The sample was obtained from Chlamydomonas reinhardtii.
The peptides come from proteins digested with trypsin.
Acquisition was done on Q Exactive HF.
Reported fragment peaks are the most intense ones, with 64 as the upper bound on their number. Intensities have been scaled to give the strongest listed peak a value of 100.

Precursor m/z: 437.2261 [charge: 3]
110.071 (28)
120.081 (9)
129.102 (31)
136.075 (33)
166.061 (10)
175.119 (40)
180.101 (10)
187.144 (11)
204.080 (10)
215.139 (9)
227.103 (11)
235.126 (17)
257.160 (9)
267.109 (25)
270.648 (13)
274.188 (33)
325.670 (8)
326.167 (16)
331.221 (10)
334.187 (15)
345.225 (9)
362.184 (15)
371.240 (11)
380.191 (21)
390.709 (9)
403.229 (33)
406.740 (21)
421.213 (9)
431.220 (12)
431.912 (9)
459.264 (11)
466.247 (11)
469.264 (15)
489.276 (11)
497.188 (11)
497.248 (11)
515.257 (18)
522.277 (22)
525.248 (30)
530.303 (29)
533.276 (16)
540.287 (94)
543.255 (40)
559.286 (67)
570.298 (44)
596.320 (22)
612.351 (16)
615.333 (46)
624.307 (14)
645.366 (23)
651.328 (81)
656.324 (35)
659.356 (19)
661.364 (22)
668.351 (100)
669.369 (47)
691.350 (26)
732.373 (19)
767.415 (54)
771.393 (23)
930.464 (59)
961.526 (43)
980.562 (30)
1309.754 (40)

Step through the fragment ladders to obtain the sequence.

The precursor at m/z 437.2261 with charge 3+ has a neutral mass of 1308.656 Da.

With water plus a proton (19.018) as the starting point, the y ladder from the C-terminus reads:
y1 175.119: +156.101 = R
y2 274.188: +99.069 = V
y3 403.229: +129.041 = E
y4 540.287: +137.058 = H
y5 668.351: +128.064 = Q
y6 767.415: +99.064 = V
Beyond the last y ion, up to the whole peptide (MH+): 542.25 = an unresolved gap

In the b series, reading runs from the N-terminus and begins at a proton (1.007):
b1 166.061: +165.054 = H with the terminal +27.99
b2 267.109: +101.048 = T
b3 380.191: +113.082 = L/I
b4 543.255: +163.064 = Y

Peptide: [Formyl]-HTLYVQHEVR | calculated mass: 1308.657 Da. The steps do not tell L from I, so the letters chosen there are not shown by the ladders.

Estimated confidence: probable
Ions assigned: 175.119 [y1 +R]; 274.188 [y2 +V]; 403.229 [y3 +E]; 540.287 [y4 +H]; 270.648 [y4++]; 668.351 [y5 +Q]; 767.415 [y6 +V]; 166.061 [b1 +[Formyl]-H]; 267.109 [b2 +T]; 380.191 [b3 +L]; 543.255 [b4 +Y]; 257.160 [y2-NH3]; 522.277 [y4-H2O]; 651.328 [y5-NH3]; 325.670 [y5-H2O++]; 326.167 [y5-NH3++]; 362.184 [b3-H2O]; 525.248 [b4-H2O]; 624.307 [b5-H2O]; 515.257 [a4]; 431.220 [parent-H2O+++]; 187.144 [internal TL-CO]; 215.139 [internal TL]; 110.071 [Imm-H]; 136.075 [Imm-Y]